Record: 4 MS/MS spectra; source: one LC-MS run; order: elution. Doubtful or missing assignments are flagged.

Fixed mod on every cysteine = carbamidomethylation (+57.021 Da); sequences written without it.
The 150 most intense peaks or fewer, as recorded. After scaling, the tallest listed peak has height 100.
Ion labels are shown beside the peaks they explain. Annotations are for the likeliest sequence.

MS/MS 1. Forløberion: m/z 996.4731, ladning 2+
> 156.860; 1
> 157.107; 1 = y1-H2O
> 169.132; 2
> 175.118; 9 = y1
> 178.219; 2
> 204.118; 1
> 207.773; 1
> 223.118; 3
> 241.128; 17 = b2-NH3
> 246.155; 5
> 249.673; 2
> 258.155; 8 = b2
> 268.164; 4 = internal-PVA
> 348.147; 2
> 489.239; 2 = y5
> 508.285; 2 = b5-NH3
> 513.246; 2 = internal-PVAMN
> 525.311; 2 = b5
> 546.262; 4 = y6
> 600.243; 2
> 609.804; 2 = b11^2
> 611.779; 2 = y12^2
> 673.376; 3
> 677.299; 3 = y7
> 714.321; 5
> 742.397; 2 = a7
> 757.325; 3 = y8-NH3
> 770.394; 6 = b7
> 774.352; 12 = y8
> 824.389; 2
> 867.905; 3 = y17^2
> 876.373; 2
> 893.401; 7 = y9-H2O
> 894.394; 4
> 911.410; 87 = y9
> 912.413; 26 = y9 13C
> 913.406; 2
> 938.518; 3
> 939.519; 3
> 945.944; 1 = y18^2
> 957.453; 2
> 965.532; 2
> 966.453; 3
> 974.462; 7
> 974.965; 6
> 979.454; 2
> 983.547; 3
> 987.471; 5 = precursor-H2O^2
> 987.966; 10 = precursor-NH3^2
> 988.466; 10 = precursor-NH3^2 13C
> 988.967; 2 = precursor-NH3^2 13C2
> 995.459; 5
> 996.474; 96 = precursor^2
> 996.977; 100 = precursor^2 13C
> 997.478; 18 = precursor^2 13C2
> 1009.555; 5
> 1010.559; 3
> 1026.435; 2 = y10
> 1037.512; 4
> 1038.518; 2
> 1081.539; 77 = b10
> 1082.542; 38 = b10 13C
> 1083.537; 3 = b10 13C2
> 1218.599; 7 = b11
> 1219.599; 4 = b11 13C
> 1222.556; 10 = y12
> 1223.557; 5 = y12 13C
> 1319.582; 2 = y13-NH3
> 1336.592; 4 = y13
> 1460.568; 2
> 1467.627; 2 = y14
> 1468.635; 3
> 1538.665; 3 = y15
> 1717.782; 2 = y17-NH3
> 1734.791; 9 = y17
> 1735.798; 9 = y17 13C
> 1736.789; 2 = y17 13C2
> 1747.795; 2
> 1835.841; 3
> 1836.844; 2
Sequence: TRPVAMNPVDHPMGGGE[+14.0157]GR [65%]; anything else [35%]

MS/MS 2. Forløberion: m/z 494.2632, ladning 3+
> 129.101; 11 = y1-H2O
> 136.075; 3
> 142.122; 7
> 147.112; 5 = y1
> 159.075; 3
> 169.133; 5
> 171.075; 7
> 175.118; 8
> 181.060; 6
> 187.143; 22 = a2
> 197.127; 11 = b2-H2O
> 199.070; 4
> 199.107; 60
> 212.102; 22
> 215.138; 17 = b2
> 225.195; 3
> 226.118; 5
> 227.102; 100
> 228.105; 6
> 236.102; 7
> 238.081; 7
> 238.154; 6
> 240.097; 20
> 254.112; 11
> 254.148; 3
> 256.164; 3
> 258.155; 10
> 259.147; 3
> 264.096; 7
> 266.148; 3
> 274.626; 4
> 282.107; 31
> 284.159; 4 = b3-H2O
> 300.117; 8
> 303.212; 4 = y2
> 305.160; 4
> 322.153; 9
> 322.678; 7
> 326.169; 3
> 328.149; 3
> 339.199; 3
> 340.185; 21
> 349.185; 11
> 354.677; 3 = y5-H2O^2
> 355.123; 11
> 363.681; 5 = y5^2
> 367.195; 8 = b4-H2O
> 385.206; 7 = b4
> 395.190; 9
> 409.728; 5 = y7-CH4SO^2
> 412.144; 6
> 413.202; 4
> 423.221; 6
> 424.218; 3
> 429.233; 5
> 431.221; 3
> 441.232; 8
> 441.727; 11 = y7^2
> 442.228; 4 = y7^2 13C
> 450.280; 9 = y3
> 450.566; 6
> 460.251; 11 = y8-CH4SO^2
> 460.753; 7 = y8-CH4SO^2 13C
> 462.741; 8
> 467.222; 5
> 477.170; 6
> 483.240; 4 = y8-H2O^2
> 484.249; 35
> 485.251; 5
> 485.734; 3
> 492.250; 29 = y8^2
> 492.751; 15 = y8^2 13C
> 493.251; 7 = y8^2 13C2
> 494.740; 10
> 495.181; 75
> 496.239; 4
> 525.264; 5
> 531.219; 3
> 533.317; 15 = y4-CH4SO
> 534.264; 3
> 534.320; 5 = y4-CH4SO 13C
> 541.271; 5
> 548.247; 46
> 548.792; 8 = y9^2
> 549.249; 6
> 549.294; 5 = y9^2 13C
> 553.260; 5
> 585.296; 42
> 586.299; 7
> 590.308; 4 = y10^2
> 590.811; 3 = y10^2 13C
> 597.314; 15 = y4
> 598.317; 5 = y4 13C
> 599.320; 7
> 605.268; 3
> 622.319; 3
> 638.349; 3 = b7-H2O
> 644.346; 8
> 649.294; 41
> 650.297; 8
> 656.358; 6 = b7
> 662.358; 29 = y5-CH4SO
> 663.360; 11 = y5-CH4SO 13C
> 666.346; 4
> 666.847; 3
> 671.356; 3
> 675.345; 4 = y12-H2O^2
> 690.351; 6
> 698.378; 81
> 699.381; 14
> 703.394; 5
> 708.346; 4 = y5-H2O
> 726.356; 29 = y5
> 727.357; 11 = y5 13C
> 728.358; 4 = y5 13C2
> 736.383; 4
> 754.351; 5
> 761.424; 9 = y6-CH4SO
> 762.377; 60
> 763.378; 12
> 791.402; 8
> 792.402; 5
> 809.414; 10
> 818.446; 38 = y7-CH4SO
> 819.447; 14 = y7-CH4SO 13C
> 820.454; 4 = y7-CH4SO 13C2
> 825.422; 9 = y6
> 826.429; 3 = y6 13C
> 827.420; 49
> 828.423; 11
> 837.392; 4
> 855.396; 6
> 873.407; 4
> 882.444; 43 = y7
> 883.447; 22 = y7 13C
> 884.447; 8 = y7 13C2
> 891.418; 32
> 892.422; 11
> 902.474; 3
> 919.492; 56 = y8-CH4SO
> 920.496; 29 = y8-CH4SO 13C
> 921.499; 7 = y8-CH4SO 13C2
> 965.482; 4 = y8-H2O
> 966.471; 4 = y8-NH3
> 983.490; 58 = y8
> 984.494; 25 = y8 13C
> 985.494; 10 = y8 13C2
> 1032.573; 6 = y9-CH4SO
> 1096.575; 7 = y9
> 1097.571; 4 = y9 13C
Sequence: LTST[-18.0106]ITGVEM[+15.9949]FRK [70%]; LTS[-18.0106]TITGVEM[+15.9949]FRK [20%]
These differ only in where the modification sits.

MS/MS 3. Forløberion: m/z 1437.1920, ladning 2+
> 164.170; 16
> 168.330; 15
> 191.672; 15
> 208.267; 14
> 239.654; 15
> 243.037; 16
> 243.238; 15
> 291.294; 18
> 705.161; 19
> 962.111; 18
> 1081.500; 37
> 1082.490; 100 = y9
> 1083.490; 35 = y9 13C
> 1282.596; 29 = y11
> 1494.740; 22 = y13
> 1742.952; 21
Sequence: TAEDYLGQTVTEAVITVPAYFN[+0.9840]DAQR [40%]; TAEDYLGQTVTEAVITVPAYFNDAQ[+0.9840]R [10%]; TAEDYLGQTVTEAVITVPAYFNDAQR picked at isotope +1 [5%]; anything else [45%]

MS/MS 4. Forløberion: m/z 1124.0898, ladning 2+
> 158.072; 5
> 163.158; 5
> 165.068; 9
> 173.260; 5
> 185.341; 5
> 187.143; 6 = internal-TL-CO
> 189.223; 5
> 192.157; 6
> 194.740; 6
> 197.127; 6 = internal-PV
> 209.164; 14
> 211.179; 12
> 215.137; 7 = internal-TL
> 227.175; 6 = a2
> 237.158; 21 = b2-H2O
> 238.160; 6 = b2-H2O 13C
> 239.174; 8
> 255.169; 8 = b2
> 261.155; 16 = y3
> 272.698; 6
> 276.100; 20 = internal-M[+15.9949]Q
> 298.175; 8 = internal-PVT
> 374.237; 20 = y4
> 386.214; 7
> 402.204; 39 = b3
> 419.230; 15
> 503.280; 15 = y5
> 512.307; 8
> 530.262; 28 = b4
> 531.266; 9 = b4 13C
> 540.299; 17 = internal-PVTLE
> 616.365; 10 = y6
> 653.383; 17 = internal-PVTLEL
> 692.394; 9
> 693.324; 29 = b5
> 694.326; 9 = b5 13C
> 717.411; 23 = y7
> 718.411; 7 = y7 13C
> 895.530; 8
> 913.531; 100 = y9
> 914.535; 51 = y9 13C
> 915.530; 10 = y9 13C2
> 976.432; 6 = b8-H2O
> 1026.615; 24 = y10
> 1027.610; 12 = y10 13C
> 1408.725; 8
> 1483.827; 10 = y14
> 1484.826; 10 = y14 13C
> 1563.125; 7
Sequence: [+42.0106]-LVM[+15.9949]QYATENIIPVTLELGGK [90%]

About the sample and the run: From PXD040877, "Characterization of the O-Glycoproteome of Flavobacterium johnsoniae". The sample was prepared from Flavobacterium johnsoniae UW101. Conditions of this sample: strain: UW101; material: soluble fraction; extract: SDS-PAGE gel bands, trypsin digest. The digesting enzyme was trypsin. Acquired on Orbitrap Fusion Lumos.